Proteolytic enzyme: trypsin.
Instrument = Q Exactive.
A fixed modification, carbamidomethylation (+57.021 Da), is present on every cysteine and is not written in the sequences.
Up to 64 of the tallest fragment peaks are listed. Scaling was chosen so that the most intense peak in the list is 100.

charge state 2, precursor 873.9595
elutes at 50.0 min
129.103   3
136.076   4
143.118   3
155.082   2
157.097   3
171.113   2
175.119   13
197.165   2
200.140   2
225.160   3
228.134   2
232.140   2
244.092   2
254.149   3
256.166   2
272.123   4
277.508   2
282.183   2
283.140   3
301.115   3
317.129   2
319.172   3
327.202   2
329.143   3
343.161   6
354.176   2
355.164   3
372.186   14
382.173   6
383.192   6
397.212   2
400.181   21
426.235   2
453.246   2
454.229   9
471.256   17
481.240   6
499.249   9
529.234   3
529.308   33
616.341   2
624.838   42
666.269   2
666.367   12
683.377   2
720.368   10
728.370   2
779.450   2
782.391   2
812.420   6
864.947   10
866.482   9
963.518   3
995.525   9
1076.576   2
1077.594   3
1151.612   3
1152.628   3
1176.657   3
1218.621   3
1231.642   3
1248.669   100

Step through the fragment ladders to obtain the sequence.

The precursor, m/z 873.9595 with charge state 2+, has neutral mass 1745.904 Da.

Here is the y series, read from the C-terminus and starting from water plus a proton (19.018):
y1 175.119: +156.101 = R
y2 232.140: +57.021 = G
y3 319.172: +87.032 = S
y5 529.308: +210.136 = maybe L/I + P; order not shown
y6 666.367: +137.059 = H
y7 779.450: +113.083 = L/I
y8 866.482: +87.032 = S
y9 995.525: +129.043 = E
y ion 1151.612: +156.087 = maybe R, or G + V; order not shown
y ion 1248.669: +97.057 = P
The whole peptide (MH+) lies 498.24 above the last y ion, matching a gap, not read here

b series, read from the N-terminus, starting from a proton (1.007):
b2 171.113: +170.106 = maybe A + V, or G + L/I; order not shown
b3 228.134: +57.021 = G
b4 343.161: +115.027 = D
b5 400.181: +57.020 = G
b6 499.249: +99.068 = V

So far the sequence reads <170.106>GDGVP<156.087>ESLH<210.136>SGR, with masses in place of the unread parts. L stands for leucine or isoleucine, which have the same mass.

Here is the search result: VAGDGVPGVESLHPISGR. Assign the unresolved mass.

Gap 170.106 -> VA (170.106)
Gap 156.087 -> GV (156.090)
Gap 210.136 -> PI (210.137)
The peptide's calculated mass is 1745.906 Da.

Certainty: 0.99
Peak identities: [(175.12, "y1"), (232.14, "y2"), (319.17, "y3"), (529.31, "y5"), (666.37, "y6"), (779.45, "y7"), (866.48, "y8"), (995.53, "y9"), (1151.61, "y11"), (1248.67, "y12"), (624.84, "y12++"), (171.11, "b2"), (228.13, "b3"), (343.16, "b4"), (400.18, "b5"), (499.25, "b6"), (1076.58, "y10-H2O"), (1231.64, "y12-NH3"), (382.17, "b5-H2O"), (481.24, "b6-H2O"), (143.12, "a2"), (200.14, "a3"), (372.19, "a5"), (471.26, "a6"), (864.95, "precursor-H2O++"), (129.10, "int. GV-CO"), (155.08, "int. PG"), (157.10, "int. GV"), (244.09, "int. AGD"), (254.15, "int. GVP"), (272.12, "int. DGV"), (301.12, "int. AGDG"), (329.14, "int. GDGV"), (383.19, "int. PGVE")]